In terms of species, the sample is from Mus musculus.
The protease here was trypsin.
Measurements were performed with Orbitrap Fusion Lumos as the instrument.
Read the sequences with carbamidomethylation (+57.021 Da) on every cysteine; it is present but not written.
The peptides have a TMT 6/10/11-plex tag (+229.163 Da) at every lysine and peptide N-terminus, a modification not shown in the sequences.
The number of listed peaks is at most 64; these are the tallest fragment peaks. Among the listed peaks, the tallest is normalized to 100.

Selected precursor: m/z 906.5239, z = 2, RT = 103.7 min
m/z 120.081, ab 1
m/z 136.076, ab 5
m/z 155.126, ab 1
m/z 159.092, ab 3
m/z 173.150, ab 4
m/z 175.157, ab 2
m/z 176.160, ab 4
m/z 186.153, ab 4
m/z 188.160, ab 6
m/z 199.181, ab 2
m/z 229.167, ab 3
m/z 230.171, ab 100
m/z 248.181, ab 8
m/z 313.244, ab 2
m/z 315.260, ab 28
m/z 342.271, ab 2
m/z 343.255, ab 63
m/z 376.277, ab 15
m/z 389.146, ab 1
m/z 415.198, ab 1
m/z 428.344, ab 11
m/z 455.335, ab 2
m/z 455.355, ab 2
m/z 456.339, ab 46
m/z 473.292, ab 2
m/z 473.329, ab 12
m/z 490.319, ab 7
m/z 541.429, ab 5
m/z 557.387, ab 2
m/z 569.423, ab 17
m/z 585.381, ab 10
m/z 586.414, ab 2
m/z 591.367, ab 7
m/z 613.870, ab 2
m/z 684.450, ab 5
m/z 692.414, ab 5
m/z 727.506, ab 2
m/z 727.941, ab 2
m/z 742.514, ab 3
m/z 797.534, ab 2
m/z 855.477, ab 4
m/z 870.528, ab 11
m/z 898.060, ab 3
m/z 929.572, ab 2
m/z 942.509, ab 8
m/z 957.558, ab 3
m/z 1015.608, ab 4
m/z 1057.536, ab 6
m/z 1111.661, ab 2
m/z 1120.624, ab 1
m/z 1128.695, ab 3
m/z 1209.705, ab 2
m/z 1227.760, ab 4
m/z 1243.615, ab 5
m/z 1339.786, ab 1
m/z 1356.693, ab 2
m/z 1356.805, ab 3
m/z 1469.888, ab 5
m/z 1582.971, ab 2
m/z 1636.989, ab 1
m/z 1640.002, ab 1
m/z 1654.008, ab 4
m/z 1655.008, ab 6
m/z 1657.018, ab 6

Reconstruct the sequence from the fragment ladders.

Since the precursor at m/z 906.5239 has charge 2+, its neutral mass is 1811.033 Da.

Series: y; read from: C-terminus; start: water plus a proton (19.018):
y1 376.277: +357.259 = K(+229.16)
y2 490.319: +114.042 = N
y3 591.367: +101.048 = T
y4 692.414: +101.047 = T
y5 855.477: +163.063 = Y
y6 942.509: +87.032 = S
y7 1057.536: +115.027 = D
y8 1243.615: +186.079 = W
y9 1356.693: +113.078 = L/I
Gap from the last y ion to MH+: 455.35 = a gap consistent with L/I + L/I, after taking off the terminal +229.16

Take a proton (1.007) as the start and read the b series from the N-terminus:
b1 343.255: +342.248 = L/I with the terminal +229.16
b2 456.339: +113.084 = L/I
b3 569.423: +113.084 = L/I
b5 870.528: +301.105 = a mass that would fit D + W
b6 957.558: +87.030 = S
b7 1120.624: +163.066 = Y

The matched peptide reads LIIWDSYTTNK and has a calculated mass of 1811.023 Da. The masses do not tell L from I, so that choice is not read from the ladders.

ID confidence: almost certain, 99%
Peak identities: 136.076 is Imm-Y; 159.092 is Imm-W; 230.171 is cleaved tag; 315.260 is a1; 343.255 is b1; 376.277 is y1; 389.146 is WDS internal; 415.198 is IWD internal; 428.344 is a2; 456.339 is b2; 473.292 is y2-NH3; 490.319 is y2; 541.429 is a3; 569.423 is b3; 591.367 is y3; 692.414 is y4; 855.477 is y5; 870.528 is b5; 929.572 is a6; 942.509 is y6; 957.558 is b6; 1057.536 is y7; 1120.624 is b7; 1243.615 is y8; 1356.693 is y9